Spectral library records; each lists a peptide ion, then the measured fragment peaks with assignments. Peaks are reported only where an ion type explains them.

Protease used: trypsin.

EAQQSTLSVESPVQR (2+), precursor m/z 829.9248
439.196/4 [b4-H2O];
499.295/6 [y4];
544.245/5 [b5];
586.330/33 [y5];
627.286/5 [b6-H2O];
645.284/12 [b6];
715.376/60 [y6];
720.879/8 [y13-H2O++];
721.367/5 [y13-NH3++];
729.885/4 [y13++];
740.357/18 [b7-H2O];
758.360/19 [b7];
814.434/38 [y7];
827.383/12 [b8-H2O];
845.393/12 [b8];
901.470/100 [y8];
926.458/9 [b9-H2O];
944.461/9 [b9];
1014.557/26 [y9];
1073.505/8 [b10];
1115.600/37 [y10];
1160.554/4 [b11];
1184.618/6 [y11-H2O];
1202.630/15 [y11];
1203.643/21 [y11 iso1];
1330.692/7 [y12];
1658.837/73 [precursor]
Chance of being right: 99%

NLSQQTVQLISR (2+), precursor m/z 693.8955
262.156/8 [y2];
445.207/8 [int(SQQT)];
488.326/7 [y4];
528.298/14 [y9-NH3++];
571.810/13 [y10-NH3++];
616.388/28 [y5];
715.450/56 [y6];
753.388/5 [b7-H2O];
771.399/6 [b7];
798.476/13 [y7-H2O];
816.494/51 [y7];
927.526/7 [y8-NH3];
944.553/72 [y8];
1055.578/13 [y9-NH3];
1072.616/19 [y9];
1159.642/100 [y10]
Chance of being right: 99%

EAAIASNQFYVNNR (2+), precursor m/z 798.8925
272.134/9 [y2-NH3];
385.215/7 [b4];
438.241/14 [b5-H2O];
456.250/18 [b5];
502.283/11 [y4];
543.284/6 [b6];
665.335/28 [y5];
734.377/9 [y13++];
767.380/5 [b8-H2O];
785.374/9 [b8];
789.882/10 [precursor-H2O++];
812.408/35 [y6];
923.434/20 [y7-NH3];
940.462/34 [y7];
1054.506/22 [y8];
1095.515/6 [b10];
1141.538/54 [y9];
1195.549/11 [y10-NH3];
1212.572/100 [y10]
Chance of being right: 99%